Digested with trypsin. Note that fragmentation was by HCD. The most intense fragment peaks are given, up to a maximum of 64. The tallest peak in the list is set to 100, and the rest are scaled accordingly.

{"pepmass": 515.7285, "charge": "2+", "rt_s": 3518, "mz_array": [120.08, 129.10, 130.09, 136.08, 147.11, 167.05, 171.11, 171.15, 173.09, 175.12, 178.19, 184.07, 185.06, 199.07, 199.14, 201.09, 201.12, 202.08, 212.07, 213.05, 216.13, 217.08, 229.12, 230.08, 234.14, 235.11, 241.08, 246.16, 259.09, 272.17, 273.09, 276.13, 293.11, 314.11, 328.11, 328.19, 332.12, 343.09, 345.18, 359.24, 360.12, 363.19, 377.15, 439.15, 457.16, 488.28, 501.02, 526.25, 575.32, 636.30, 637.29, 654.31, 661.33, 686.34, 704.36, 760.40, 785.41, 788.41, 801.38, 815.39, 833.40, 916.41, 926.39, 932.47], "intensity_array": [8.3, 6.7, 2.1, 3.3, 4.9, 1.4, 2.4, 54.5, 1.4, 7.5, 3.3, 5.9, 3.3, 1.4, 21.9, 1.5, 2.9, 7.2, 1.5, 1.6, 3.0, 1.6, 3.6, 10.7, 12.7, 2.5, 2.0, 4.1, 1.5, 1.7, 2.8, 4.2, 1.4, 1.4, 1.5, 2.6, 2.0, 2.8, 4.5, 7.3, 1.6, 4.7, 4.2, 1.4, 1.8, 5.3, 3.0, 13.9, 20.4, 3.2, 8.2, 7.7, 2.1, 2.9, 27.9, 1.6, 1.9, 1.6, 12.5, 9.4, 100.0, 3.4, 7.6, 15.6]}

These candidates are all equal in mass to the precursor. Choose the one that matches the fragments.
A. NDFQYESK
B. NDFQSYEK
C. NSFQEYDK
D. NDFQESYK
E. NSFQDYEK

A

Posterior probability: 99%
What each peak is:
y4	526.25
y2	234.14
y6	801.38
b2	230.08
imm(F)	120.08
y5-NH3	637.29
y5	654.31
a2	202.08
y1-H2O	129.10
y1	147.11
y3	363.19
y3-H2O	345.18
b3	377.15
y7	916.41
imm(Y)	136.08
y5-H2O	636.30
y2-H2O	216.13
y1-NH3	130.09
b3-NH3	360.12
b2-NH3	213.05
b2-H2O	212.07